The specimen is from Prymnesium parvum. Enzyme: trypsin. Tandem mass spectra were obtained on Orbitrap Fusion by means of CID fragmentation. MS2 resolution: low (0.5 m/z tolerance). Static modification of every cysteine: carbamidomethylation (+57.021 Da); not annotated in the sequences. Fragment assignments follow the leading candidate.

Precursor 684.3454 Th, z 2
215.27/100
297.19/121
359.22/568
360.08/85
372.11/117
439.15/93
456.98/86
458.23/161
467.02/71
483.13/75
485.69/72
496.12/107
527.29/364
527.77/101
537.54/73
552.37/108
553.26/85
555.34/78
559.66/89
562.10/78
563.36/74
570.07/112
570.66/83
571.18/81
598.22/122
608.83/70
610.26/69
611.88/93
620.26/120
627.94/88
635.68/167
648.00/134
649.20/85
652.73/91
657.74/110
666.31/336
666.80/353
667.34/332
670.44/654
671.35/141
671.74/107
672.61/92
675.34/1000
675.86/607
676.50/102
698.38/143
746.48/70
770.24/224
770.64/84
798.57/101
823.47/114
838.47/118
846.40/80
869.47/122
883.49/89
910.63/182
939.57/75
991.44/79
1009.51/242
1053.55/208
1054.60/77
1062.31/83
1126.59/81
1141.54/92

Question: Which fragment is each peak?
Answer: 297.19 is b4-H2O, 359.22 is y3, 360.08 is y3 M+1, 458.23 is y4, 527.29 is y10++, 552.37 is b7-H2O, 555.34 is y5-H2O, 627.94 is y13++, 670.44 is y6, 671.35 is y6 M+1, 675.34 is precursor-H2O++, 698.38 is b8, 798.57 is y7, 869.47 is y8, 939.57 is y9-NH3, 991.44 is b11-H2O, 1009.51 is b11, 1053.55 is y10, 1054.60 is y10 M+1

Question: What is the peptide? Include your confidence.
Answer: LGGSPSAQPDVPSR
Conf.: 0.99
Other candidates: n/a

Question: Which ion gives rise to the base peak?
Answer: m/z 675.34 is precursor-H2O++: the whole peptide after loss of water.

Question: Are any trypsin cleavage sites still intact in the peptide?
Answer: None.

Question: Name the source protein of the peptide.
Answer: Uncharacterized protein (AB1Y20_000397, A0AB34K9Z5), residues 109 to 122.

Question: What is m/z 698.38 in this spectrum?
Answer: The ion b8 accounts for m/z 698.38: the first 8 residues (LGGSPSAQ), charge 1+.